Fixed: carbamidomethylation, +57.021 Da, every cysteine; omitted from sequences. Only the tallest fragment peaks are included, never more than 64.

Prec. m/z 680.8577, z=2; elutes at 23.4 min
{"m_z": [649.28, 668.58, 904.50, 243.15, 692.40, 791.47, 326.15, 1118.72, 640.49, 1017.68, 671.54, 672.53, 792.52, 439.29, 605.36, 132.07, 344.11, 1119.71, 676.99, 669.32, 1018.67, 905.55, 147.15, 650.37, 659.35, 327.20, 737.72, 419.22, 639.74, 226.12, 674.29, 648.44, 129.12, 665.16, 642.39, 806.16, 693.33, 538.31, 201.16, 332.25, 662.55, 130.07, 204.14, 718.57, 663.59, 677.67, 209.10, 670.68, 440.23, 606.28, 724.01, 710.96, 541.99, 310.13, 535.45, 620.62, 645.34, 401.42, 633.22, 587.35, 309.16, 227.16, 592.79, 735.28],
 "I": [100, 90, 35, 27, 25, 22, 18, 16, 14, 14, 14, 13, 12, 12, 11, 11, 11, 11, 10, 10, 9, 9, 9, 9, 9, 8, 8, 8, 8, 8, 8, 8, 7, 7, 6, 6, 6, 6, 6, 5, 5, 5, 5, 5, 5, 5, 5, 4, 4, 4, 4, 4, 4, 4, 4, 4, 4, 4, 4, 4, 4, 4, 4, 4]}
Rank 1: NQTIIVSGESGAGK (prob. 0.99)
Mods: none
Elemental formula: C56H97N17O22
Theoretical neutral mass: 1359.6994 Da
Precursor mass error: +1.1 ppm
Intensity explained: 42%
Bonds covered: 10 of 13
Protein match: Myosin J (TGME49_257470, A0A125YHI7)
Protein's organism: Toxoplasma gondii
Precursor neutral mass: 1359.701 Da
Residues the ladder does not order: N1-Q2, G8-E9, G11-A12
Peak labels:
| m/z | ion |
|---|---|
| 147.15 | y1 |
| 204.14 | y2 |
| 332.25 | y4 |
| 419.22 | y5 |
| 605.36 | y7 |
| 692.40 | y8 |
| 791.47 | y9 |
| 904.50 | y10 |
| 1017.68 | y11 |
| 1118.72 | y12 |
| 243.15 | b2 |
| 344.11 | b3 |
| 669.32 | b6 |
| 129.12 | y1-H2O |
| 587.35 | y7-H2O |
| 674.29 | y8-H2O |
| 226.12 | b2-NH3 |
| 326.15 | b3-H2O |
| 439.29 | b4-H2O |
| 606.28 | y7 isotope |
| 693.33 | y8 isotope |
| 792.52 | y9 isotope |
| 905.55 | y10 isotope |
| 1018.67 | y11 isotope |
| 1119.71 | y12 isotope |

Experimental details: Organism(s): Toxoplasma gondii. Peptides were produced with trypsin as the protease. Measurements were performed with Orbitrap Eclipse as the instrument. The fragment scans are low resolution (about ±0.5 m/z).